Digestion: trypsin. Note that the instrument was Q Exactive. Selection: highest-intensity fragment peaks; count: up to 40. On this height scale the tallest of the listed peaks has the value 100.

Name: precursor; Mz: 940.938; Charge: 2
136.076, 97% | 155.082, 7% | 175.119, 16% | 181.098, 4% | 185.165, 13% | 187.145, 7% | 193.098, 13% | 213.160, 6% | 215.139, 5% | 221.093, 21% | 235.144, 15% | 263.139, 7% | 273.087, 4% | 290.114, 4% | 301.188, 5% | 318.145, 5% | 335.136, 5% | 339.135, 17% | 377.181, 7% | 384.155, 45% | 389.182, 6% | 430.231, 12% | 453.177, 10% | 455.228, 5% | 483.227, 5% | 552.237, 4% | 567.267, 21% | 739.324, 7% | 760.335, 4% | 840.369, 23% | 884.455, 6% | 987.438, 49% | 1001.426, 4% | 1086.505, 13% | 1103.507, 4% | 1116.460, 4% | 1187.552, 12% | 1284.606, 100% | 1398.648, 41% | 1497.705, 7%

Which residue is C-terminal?
Arginine, symbol R.

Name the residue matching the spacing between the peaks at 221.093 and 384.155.
The observed gap, 163.062, agrees with the residue mass of tyrosine (Y), 163.063.

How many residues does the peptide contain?
A total of 16 residues.

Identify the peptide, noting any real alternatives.
GYYVNPTVFTGDNFMR (very high, 99%)

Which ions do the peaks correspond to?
{"y_1 +R": 175.119, "y_4 +NFM": 567.267, "y_6 +GD": 739.324, "y_7 +T": 840.369, "y_8 +F": 987.438, "y_9 +V": 1086.505, "y_10 +T": 1187.552, "y_11 +P": 1284.606, "y_12 +N": 1398.648, "y_13 +V": 1497.705, "b_2 +GY": 221.093, "b_3 +Y": 384.155, "b_4 +V": 483.227, "a_2": 193.098, "a_4": 455.228, "int. YV-28": 235.144, "int. YV": 263.139, "int. YVN": 377.181, "Imm-Y": 136.076}

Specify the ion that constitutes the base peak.
The identity of the m/z 1284.606 peak is y_11: the last 11 residues (PTVFTGDNFMR), charge 1+.

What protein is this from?
aldehyde dehydrogenase (NAD(+)) (Pden_3260, A1B745), residues 357 to 372.

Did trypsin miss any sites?
Count: 0.

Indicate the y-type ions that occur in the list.
y1, y4, y6, y7, y8, y9, y10, y11, y12 and y13.